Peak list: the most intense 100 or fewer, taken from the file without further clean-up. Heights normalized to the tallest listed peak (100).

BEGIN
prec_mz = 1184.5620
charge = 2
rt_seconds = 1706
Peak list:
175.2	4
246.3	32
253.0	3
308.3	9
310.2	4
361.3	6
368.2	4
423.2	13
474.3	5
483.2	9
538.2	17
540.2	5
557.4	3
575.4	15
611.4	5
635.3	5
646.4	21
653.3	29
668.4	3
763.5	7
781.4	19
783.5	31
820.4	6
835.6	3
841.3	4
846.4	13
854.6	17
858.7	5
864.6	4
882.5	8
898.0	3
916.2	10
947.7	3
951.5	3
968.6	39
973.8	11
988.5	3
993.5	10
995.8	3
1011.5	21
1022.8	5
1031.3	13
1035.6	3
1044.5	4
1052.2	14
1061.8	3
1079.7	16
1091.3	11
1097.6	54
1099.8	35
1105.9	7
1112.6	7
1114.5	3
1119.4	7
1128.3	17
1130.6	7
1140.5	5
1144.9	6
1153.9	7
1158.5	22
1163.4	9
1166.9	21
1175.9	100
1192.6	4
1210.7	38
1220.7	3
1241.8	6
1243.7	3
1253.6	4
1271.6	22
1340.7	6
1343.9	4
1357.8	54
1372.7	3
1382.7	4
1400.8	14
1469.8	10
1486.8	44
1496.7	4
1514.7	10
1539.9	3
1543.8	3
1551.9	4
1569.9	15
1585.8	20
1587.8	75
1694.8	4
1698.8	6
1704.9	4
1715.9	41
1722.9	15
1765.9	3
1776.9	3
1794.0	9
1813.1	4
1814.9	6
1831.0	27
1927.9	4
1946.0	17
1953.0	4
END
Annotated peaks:
parent-H2O++	1175.9
y14+	1587.8
y10+	1097.6
y12+	1357.8
y13+	1486.8
y15+	1715.9
y9+	968.6
y11+	1210.7
y19++	1099.8
y2+	246.3
y7+	783.5
b6+	653.3
y16+	1831.0
b10+	1158.5
b11+	1271.6
y6+	646.4
b9+	1011.5
b14+	1585.8
b7+	781.4
b5+	538.2
y20++	1128.3
y8+	854.6
y17+	1946.0
y10-H2O+	1079.7
b15+	1722.9
y5+	575.4
y14-H2O+	1569.9
b12+	1400.8
y18++	1031.3
b4+	423.2
y17++	973.8
y13-NH3+	1469.8
b9-H2O+	993.5
y16++	916.2
b13+	1514.7
b3+	308.3
b16+	1794.0
b8+	882.5
a10+	1130.6
b7-H2O+	763.5
y15-NH3+	1698.8
y12-NH3+	1340.7
y3+	361.3
y15++	858.7
y4+	474.3
b10-H2O+	1140.5
b6-H2O+	635.3
b12-H2O+	1382.7
a15+	1694.8
y16-H2O+	1813.1
b11-H2O+	1253.6
y1+	175.2
b15-H2O+	1704.9
y17-H2O+	1927.9
y11-H2O+	1192.6
b13-H2O+	1496.7
y5-H2O+	557.4
a12+	1372.7
a16+	1765.9
y9-NH3+	951.5
a11+	1243.7
b16-NH3+	1776.9
Candidate: LGHDDDKTEFIENAHATLDAR 99%
Formula: C100H154N30O37; Matched intensity: 83%; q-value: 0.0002; Precursor neutral mass: 2367.109 Da; Order taken from the database: none

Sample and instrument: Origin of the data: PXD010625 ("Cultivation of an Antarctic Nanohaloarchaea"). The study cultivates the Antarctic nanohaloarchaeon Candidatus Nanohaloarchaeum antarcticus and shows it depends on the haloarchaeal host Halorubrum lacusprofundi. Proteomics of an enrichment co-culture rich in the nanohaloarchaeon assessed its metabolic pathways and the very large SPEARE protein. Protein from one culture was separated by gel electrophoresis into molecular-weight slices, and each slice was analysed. Sample details: run type: fraction series; organism: Candidatus Nanohaloarchaeum antarcticus with Halorubrum lacusprofundi (enrichment co-culture); material: cells (whole cell protein extract); extract: SDS-PAGE gel slice, in-gel trypsin digest; fraction: gel slice 52-95 kDa. Proteins were proteolysed with trypsin. The mass spectrometer used for acquisition was Orbitrap Fusion Lumos. Fragment masses are of low resolution, good to about 0.5 m/z.